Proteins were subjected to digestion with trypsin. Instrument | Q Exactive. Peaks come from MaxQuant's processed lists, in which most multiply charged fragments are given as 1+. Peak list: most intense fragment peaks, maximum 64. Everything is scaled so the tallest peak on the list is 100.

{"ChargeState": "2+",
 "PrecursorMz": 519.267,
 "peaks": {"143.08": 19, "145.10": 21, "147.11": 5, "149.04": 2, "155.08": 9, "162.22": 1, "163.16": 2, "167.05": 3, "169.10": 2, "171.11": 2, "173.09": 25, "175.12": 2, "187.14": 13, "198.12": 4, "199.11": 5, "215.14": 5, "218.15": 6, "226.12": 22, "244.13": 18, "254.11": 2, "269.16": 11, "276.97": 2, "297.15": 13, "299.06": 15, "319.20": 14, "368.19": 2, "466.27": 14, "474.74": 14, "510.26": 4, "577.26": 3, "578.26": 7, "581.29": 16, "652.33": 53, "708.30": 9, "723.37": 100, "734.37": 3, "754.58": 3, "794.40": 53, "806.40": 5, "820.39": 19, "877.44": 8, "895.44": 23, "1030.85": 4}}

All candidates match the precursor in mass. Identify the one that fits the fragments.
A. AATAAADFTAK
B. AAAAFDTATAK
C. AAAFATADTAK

Best fit: A
Per candidate, the matched b and y ions number 12 for A, 6 for B and 6 for C.

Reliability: 0.99
Peak annotations:
723.37,y7
794.40,y8
652.33,y6
173.09,int AT
895.44,y9
226.12,b3-H2O
145.10,int AT-CO
820.39,b9
143.08,b2
244.13,b3
581.29,y5
474.74,y10-H2O(2+)
319.20,y3
466.27,y4
297.15,b4-H2O
155.08,int AT-H2O
877.44,y9-H2O
218.15,y2
147.11,y1
510.26,p-H2O(2+)
368.19,b5-H2O